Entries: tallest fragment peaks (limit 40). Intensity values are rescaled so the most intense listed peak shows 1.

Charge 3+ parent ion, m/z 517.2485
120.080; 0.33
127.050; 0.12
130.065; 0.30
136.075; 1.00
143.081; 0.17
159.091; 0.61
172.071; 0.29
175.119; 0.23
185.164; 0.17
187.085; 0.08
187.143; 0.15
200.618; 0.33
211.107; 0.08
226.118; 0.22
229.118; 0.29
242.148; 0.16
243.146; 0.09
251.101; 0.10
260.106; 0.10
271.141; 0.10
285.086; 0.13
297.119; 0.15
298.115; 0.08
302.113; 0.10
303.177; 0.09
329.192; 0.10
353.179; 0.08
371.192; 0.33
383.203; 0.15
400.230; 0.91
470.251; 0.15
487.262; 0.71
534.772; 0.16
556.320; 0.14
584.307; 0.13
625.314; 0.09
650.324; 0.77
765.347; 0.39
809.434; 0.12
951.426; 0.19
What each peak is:
y1 +R: 175.119
y2 +Q: 303.177
y3 +P: 400.230
y3(2+): 200.618
y4 +S: 487.262
y5 +Y: 650.324
y6 +D: 765.347
y7 +W: 951.426
b2 +AA: 143.081
b3 +V: 242.148
b4 +E: 371.192
y3-17: 383.203
b4-18: 353.179
int(VE-18): 211.107
int(PQ): 226.118
int(VE): 229.118
int(YS): 251.101
int(WD): 302.113
Imm-Y: 136.075
Imm-W: 159.091
Proposed peptide: AAVEVEWDYSPQR
Match confidence: firm, 99%
Runners-up: n/a
Molecular formula: C69H100N18O23; Theoretical neutral mass: 1548.7209 Da; Precursor error: +1.8 ppm; Intensity explained: 70%; Backbone bonds with an ion: 10 of 12; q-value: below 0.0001; Protein match: Ceruloplasmin (CP, P00450); Position in protein: 737-749; Taxon: Homo sapiens; Precursor neutral mass: 1548.724 Da

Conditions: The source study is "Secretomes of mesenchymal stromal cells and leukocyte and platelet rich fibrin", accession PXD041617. Taxon: Homo sapiens. Conditions of this sample: material: L-PRF conditioned medium; extract: conditioned medium, 3 kDa ultrafiltration. The digesting enzyme was trypsin. Recorded with HCD fragmentation (instrument: LTQ Orbitrap Elite).